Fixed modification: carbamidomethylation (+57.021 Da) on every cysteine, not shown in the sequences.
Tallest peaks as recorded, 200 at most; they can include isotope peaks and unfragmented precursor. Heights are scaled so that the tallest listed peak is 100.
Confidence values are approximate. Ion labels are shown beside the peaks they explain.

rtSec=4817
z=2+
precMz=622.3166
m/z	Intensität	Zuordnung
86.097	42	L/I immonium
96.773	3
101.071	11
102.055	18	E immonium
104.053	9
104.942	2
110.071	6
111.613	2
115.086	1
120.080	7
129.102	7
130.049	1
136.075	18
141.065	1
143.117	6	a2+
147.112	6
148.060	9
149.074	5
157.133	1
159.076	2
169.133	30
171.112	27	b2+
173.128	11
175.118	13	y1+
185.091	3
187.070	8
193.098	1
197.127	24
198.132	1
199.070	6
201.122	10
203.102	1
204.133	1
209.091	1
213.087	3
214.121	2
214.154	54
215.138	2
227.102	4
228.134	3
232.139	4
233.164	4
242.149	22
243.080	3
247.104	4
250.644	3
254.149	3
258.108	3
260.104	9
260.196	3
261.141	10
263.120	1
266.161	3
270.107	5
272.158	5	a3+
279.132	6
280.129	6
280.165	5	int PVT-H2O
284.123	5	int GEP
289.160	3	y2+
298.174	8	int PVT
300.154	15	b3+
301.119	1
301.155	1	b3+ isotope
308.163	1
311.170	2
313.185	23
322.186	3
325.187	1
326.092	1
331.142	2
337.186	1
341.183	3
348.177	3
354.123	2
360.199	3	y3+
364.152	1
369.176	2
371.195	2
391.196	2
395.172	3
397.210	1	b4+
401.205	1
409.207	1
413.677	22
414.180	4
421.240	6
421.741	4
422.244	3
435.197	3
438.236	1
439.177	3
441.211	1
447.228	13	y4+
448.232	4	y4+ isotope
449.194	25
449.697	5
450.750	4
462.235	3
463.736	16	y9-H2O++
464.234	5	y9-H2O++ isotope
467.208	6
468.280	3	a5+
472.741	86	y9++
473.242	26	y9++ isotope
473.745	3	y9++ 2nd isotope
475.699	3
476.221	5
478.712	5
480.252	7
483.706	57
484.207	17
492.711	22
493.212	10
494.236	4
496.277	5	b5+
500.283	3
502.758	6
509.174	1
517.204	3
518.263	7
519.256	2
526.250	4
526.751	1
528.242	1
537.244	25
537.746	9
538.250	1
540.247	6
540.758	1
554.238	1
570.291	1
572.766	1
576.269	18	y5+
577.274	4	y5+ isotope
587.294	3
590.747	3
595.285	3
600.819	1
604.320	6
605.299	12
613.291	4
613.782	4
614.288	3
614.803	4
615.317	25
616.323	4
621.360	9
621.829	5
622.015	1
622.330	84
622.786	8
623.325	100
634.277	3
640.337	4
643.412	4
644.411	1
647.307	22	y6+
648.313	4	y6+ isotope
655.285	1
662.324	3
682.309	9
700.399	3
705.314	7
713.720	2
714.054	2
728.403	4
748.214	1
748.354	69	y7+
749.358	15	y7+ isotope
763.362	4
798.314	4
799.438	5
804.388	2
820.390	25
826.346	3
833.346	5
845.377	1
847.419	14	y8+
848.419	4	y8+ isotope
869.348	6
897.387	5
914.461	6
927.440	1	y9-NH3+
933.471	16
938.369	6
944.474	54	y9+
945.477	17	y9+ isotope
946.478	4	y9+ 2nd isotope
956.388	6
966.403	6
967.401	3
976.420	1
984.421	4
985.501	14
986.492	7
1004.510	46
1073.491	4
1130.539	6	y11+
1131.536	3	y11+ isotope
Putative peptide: LGEPVTAESANR
How sure: almost certain
Modifications: none; Calculated monoisotopic mass: 1242.6204 Da; Precursor mass error: -1.4 ppm; Matched intensity: 31%; Backbone bonds with an ion: 11 of 11; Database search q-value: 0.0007; Observed mass: 1242.619 Da

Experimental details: Cleaved with trypsin. Fragmentation by HCD; spectra measured on Q Exactive.